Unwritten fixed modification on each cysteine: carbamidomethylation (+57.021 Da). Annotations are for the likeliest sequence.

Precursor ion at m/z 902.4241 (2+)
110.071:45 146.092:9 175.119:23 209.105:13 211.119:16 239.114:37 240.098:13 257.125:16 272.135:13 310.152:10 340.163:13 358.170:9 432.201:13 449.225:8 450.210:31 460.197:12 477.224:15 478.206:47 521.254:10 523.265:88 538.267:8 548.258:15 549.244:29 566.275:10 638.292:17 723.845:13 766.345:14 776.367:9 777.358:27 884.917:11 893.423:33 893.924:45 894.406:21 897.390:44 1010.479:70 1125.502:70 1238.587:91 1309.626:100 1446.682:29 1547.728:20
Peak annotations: 175.119 is y1, 523.265 is y4, 638.292 is y5, 766.345 is y6, 897.390 is y7, 1010.479 is y8, 1125.502 is y9, 1238.587 is y10, 1309.626 is y11, 1446.682 is y12, 723.845 is y12++, 1547.728 is y13, 257.125 is b2, 358.170 is b3, 566.275 is b5, 272.135 is y2-NH3, 239.114 is b2-H2O, 240.098 is b2-NH3, 340.163 is b3-H2O, 477.224 is b4-H2O, 478.206 is b4-NH3, 548.258 is b5-H2O, 549.244 is b5-NH3, 776.367 is b7-H2O, 777.358 is b7-NH3, 893.423 is precursor-H2O++, 893.924 is precursor-NH3++, 209.105 is internal-HA, 310.152 is internal-THA, 110.071 is Imm-H
ID: QQTHALDIMQDSFNR
Confidence in the match: secure
Molecular formula: C75H118N24O26S | Calculated monoisotopic mass: 1802.8370 Da | Explained intensity: 88% | Bond coverage: 11 of 14 | Source protein: Clusterin (CLU, A0A6J2DAG9) | Protein positions: 167-181 | Precursor neutral mass: 1802.834 Da

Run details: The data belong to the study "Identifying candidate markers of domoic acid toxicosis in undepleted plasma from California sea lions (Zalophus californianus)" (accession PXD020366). The sample comes from Zalophus californianus. Digestion was done with trypsin. Which instrument? Orbitrap Fusion Lumos.